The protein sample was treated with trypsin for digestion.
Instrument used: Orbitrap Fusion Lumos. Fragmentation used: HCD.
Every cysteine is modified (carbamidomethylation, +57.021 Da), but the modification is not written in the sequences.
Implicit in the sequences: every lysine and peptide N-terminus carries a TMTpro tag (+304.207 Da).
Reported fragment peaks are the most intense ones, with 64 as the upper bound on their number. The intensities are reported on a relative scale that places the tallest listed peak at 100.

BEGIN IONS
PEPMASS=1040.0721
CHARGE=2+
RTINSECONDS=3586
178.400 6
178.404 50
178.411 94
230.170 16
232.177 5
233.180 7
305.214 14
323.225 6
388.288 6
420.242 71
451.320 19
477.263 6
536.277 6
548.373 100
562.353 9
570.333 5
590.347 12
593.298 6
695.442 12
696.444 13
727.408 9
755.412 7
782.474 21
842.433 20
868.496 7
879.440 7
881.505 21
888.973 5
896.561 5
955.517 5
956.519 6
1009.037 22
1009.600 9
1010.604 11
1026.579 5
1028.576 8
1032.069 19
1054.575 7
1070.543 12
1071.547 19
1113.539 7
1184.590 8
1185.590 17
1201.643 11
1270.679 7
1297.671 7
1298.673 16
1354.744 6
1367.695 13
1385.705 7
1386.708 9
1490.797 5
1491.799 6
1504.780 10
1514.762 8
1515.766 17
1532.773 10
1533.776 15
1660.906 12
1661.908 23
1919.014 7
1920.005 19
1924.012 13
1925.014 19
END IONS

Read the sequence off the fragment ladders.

For the precursor at m/z 1040.0721 in charge state 2+, the neutral mass is 2078.130 Da.

We read the y series from the C-terminus, starting from water plus a proton (19.018):
y1 451.320: +432.302 = K(+304.21)
y2 548.373: +97.053 = P
y3 695.442: +147.069 = F
y4 782.474: +87.032 = S
y6 1009.600: +227.126 = a gap, perhaps A + R, or L/I + N, or Q + V
Beyond the last y ion, up to the whole peptide (MH+): 1069.54 = a gap, not read here

The b ions, taken from the N-terminus, build up from a proton (1.007):
b1 420.242: +419.235 = maybe D, after taking off the terminal +304.21
b2 477.263: +57.021 = G
b3 590.347: +113.084 = L/I
b4 727.408: +137.061 = H
b5 842.433: +115.025 = D
b6 955.517: +113.084 = L/I
b7 1070.543: +115.026 = D
b8 1184.590: +114.047 = N
b9 1297.671: +113.081 = L/I

These singly charged ions give only part of the sequence: <gap 419.235>GLHDLDNLSFPK. Each L may be isoleucine.

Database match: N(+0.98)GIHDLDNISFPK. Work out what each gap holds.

The gap of 419.235 is (+304.21)-N(+0.98), calculated 419.234.
Peptide mass: 2078.129 Da (calculated).

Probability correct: 0.99
Assignments: 548.37 is y2, 420.24 is b1, 782.47 is y4, 842.43 is b5, 451.32 is y1, 305.21 is cleaved tag, 1070.54 is b7, 695.44 is y3, 590.35 is b3, 1010.60 is y6 isotope, 562.35 is a3, 727.41 is b4, 1009.60 is y6, 1184.59 is b8, 1297.67 is b9, 477.26 is b2, 956.52 is b6 isotope, 955.52 is b6